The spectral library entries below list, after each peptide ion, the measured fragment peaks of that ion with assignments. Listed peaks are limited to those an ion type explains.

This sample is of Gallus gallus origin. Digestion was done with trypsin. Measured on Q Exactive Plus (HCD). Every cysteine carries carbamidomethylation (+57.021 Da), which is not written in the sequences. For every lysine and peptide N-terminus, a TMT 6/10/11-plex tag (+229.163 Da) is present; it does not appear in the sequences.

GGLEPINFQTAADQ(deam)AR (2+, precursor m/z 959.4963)
158.092 / 8 <y1-NH3>
175.119 / 33 <y1>
229.130 / 7 <y2-NH3>
230.170 / 44 <intact tag>
246.156 / 34 <y2>
287.192 / 9 <b1>
325.187 / 9 <int(PIN)>
344.212 / 20 <b2>
375.198 / 54 <y3>
429.302 / 24 <a3>
457.298 / 30 <b3>
490.230 / 6 <y4>
558.345 / 27 <a4>
586.338 / 100 <b4>
683.390 / 13 <b5>
733.343 / 9 <y7>
768.481 / 11 <a6>
796.484 / 20 <b6>
861.403 / 8 <y8>
910.517 / 23 <b7>
950.490 / 19 <prec-H2O²⁺>
950.979 / 22 <prec-NH3²⁺>
1008.473 / 15 <y9>
1057.580 / 10 <b8>
1122.508 / 13 <y10>
1185.654 / 8 <b9>
1332.653 / 76 <y12>
1461.683 / 14 <y13>
1543.773 / 11 <b13>
1631.792 / 8 <y15>
Certainty: 0.99